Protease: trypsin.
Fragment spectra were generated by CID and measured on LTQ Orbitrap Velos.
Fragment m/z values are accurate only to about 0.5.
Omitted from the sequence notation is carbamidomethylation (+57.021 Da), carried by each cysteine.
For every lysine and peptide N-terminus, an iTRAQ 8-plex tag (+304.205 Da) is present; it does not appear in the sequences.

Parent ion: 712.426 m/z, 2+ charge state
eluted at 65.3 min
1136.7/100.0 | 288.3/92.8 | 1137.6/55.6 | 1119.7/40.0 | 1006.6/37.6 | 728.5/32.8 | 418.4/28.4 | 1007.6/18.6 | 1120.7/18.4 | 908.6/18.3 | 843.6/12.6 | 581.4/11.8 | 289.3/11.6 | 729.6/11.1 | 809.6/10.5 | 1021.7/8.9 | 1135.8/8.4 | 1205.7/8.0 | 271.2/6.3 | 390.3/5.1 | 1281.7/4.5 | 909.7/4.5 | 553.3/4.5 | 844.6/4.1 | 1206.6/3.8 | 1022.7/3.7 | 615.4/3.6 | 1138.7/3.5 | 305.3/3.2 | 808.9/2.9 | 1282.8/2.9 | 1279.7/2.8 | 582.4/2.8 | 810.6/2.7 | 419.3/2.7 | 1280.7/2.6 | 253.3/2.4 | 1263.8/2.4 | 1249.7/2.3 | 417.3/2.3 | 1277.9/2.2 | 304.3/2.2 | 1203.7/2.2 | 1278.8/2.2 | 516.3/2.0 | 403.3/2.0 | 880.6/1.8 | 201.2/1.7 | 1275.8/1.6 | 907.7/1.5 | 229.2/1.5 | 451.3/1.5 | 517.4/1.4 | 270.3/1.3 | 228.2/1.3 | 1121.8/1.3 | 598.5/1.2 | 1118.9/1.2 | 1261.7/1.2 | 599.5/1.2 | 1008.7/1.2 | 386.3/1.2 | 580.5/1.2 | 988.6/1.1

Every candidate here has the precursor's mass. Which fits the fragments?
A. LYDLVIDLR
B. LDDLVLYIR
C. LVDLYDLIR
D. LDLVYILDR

Answer: A (LYDLVIDLR). Looking at matched b and y ions, we get 14 for A, 6 for B, 9 for C and 7 for D.

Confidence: 99%
Interpreted peaks: y2-H2O at 270.3; y2-NH3 at 271.2; y2 at 288.3; a1 at 390.3; y3 at 403.3; b1 at 418.4; b1 13C at 419.3; y4 at 516.3; a2 at 553.3; b2 at 581.4; b2 13C at 582.4; y5 at 615.4; y6 at 728.5; y6 13C at 729.6; b4 at 809.6; b4 13C at 810.6; y7 at 843.6; y7 13C at 844.6; b5 at 908.6; b5 13C at 909.7; y8-H2O at 988.6; y8 at 1006.6; y8 13C at 1007.6; b6 at 1021.7; b6 13C at 1022.7; b7 at 1136.7; b7 13C at 1137.6; b8 at 1249.7